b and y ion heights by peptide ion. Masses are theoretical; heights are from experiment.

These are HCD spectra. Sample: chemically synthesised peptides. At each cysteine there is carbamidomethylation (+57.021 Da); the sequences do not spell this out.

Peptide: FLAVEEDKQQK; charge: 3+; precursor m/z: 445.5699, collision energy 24
147.11 | 3 y1
261.16 | 12 b2
266.17 | 1 y4++
275.17 | 1 y2
323.68 | 1 y5++
332.20 | 2 b3
388.20 | 1 y6++
403.23 | 1 y3
452.72 | 9 y7++
502.26 | 12 y8++
531.32 | 2 y4
537.77 | 100 y9++
594.32 | 25 y10++
646.35 | 2 y5
775.39 | 4 y6
904.44 | 7 y7
1003.51 | 1 y8

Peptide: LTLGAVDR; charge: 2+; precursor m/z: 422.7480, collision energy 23
175.12 | 7 y1
215.14 | 50 b2
290.15 | 2 y2
315.68 | 23 y6++
366.21 | 8 y7++
389.21 | 8 y3
456.28 | 3 b5
460.25 | 10 y4
517.27 | 70 y5
630.36 | 100 y6
731.40 | 22 y7

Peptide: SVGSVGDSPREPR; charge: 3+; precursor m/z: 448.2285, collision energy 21
175.12 | 1 y1
187.11 | 12 b2
244.13 | 1 b3
272.17 | 4 y2
327.69 | 1 y5++
331.16 | 1 b4
371.20 | 3 y6++
428.72 | 1 y7++
430.23 | 1 b5
457.23 | 5 y8++
506.76 | 4 y9++
536.26 | 1 b11++
550.28 | 4 y10++
578.79 | 100 y11++
602.28 | 1 b7
628.32 | 1 y12++

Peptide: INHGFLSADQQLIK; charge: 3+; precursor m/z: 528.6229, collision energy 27
147.11 | 57 y1
228.13 | 9 b2
260.20 | 38 y2
372.72 | 7 y6++
373.28 | 6 y3
385.20 | 5 b7++
408.23 | 100 y7++
478.24 | 9 b9++
501.34 | 9 y4
542.26 | 5 b10++
569.28 | 43 b5
606.29 | 12 b11++
629.40 | 21 y5
662.84 | 5 b12++
682.37 | 26 b6
744.43 | 60 y6
769.40 | 8 b7
815.46 | 78 y7
902.49 | 39 y8

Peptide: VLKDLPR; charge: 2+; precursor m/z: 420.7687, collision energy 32
175.12 | 10 y1
213.16 | 9 b2
272.17 | 14 y2
314.69 | 30 y5++
371.23 | 20 y6++
385.26 | 59 y3
456.28 | 2 b4
500.28 | 81 y4
628.38 | 100 y5
741.46 | 25 y6

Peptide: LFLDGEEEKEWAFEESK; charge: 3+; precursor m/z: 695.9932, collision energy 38
147.11 | 33 y1
234.14 | 100 y2
261.16 | 77 b2
363.19 | 28 y3
374.24 | 1 b3
492.23 | 32 y4
577.28 | 3 y9++
639.30 | 42 y5
641.80 | 1 y10++
706.32 | 2 y11++
710.34 | 39 y6
799.35 | 14 y13++
856.87 | 7 y14++
896.41 | 34 y7
913.41 | 6 y15++
1025.46 | 23 y8
1153.55 | 12 y9
1282.59 | 7 y10
1411.64 | 3 y11
1597.70 | 1 y13

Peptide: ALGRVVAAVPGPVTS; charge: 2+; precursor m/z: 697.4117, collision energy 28
207.10 | 5 y2
369.73 | 1 b8++
398.25 | 1 b4
403.22 | 6 y4
419.27 | 1 b9++
460.24 | 2 y5
467.80 | 1 b10++
496.31 | 1 b11++
497.32 | 1 b5
544.83 | 2 b12++
557.29 | 73 y6
594.37 | 1 b13++
596.39 | 2 b6
644.89 | 2 b14++
656.36 | 5 y7
667.42 | 2 b7
727.40 | 1 y8
738.46 | 10 b8
798.44 | 1 y9
837.53 | 100 b9
934.58 | 1 b10
991.60 | 8 b11
1187.73 | 4 b13
1209.69 | 1 y13

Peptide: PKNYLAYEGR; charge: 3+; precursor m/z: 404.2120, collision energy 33
175.12 | 23 y1
181.10 | 4 y3++
226.15 | 11 b2
232.14 | 61 y2
262.63 | 6 y4++
340.20 | 10 b3
361.18 | 64 y3
503.26 | 7 b4
524.25 | 86 y4
595.28 | 100 y5
687.38 | 6 b6
708.37 | 4 y6

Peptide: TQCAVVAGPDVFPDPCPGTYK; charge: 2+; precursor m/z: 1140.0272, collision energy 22
147.11 | 3 y1
230.11 | 3 b2
310.18 | 11 y2
390.14 | 10 b3
461.18 | 25 b4
560.25 | 73 b5
565.30 | 45 y5
659.32 | 75 b6
730.36 | 90 b7
787.38 | 50 b8
822.38 | 74 y7
860.41 | 7 y16++
999.46 | 7 b10
1025.47 | 17 y19++
1034.46 | 86 y9
1098.52 | 59 b11
1181.53 | 59 y10
1245.59 | 51 b12
1280.60 | 7 y11
1457.67 | 25 b14
1492.68 | 59 y13
1549.70 | 100 y14
1620.74 | 57 y15
1714.76 | 11 b16
1719.80 | 29 y16

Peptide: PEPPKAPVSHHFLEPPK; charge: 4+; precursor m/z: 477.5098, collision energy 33
147.11 | 14 y1
171.11 | 2 y3++
227.10 | 43 b2
244.17 | 35 y2
275.16 | 3 b5++
310.67 | 8 b6++
324.16 | 12 b3
341.22 | 100 y3
359.20 | 2 b7++
365.71 | 2 y6++
393.21 | 6 b11+++
421.21 | 11 b4
429.90 | 20 y11+++
434.24 | 16 y7++
442.23 | 3 b12+++
452.25 | 8 b9++
453.58 | 1 y12+++
470.26 | 6 y4
479.93 | 4 b13+++
502.77 | 6 y8++
520.78 | 2 b10++
522.94 | 3 b14+++
528.63 | 7 y14+++
546.29 | 16 y9++
549.30 | 2 b5
555.29 | 2 b15+++
560.98 | 16 y15+++
583.34 | 7 y5
589.31 | 7 b11++
595.82 | 12 y10++
620.34 | 5 b6
644.35 | 31 y11++
662.84 | 1 b12++
679.86 | 8 y12++
717.39 | 4 b7
719.39 | 5 b13++
730.41 | 19 y6
743.91 | 2 y13++
783.91 | 2 b14++
792.44 | 5 y14++
832.43 | 1 b15++
867.47 | 10 y7
1004.53 | 2 y8
1040.55 | 1 b10
1091.56 | 4 y9

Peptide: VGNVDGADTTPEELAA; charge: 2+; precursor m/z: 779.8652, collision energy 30
157.10 | 5 b2
161.09 | 63 y2
271.14 | 46 b3
274.18 | 13 y3
370.21 | 28 b4
542.26 | 7 b6
613.29 | 20 b7
629.31 | 46 y6
728.32 | 24 b8
730.36 | 9 y7
829.37 | 15 b9
930.42 | 100 b10
1156.51 | 33 b12
1285.55 | 73 b13

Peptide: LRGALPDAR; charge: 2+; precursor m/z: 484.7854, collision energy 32
175.12 | 6 y1
246.16 | 100 y2
270.19 | 3 b2
304.70 | 1 b6++
327.21 | 1 b3
361.18 | 1 y3
362.21 | 1 b7++
397.73 | 1 b8++
398.25 | 1 b4
428.24 | 1 y8++
458.24 | 3 y4
511.34 | 6 b5
571.32 | 1 y5
608.39 | 1 b6
642.36 | 1 y6
699.38 | 11 y7
723.41 | 72 b7
794.45 | 2 b8

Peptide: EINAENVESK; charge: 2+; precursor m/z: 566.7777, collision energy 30
147.11 | 13 y1
234.14 | 29 y2
243.13 | 25 b2
357.18 | 9 b3
363.19 | 25 y3
388.69 | 3 y7++
428.21 | 4 b4
445.71 | 11 y8++
462.26 | 13 y4
502.26 | 4 y9++
576.30 | 49 y5
705.34 | 62 y6
776.38 | 49 y7
890.42 | 100 y8